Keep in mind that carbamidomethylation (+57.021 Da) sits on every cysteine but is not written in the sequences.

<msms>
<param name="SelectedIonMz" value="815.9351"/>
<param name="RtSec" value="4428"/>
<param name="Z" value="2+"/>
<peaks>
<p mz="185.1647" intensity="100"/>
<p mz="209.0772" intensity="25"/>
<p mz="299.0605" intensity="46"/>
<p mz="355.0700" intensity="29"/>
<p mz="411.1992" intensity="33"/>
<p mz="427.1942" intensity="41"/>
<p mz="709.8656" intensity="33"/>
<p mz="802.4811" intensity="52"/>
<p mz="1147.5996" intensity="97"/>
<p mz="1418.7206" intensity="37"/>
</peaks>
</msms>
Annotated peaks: 185.1647 is a(2) | 709.8656 is y(13)^2 | 802.4811 is y(7) | 1147.5996 is y(10) | 1418.7206 is y(13)
First choice: VIGDVTEDGKLDTLR, possible

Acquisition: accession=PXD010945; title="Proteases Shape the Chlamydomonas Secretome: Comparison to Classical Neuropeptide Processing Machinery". Sample species: Chlamydomonas reinhardtii. Conditions of this sample: material: soluble secretome of mating gametes; extract: SDS-PAGE gel slice, tryptic digest. Proteins were proteolysed with trypsin. Mass spectrometer: Orbitrap Fusion.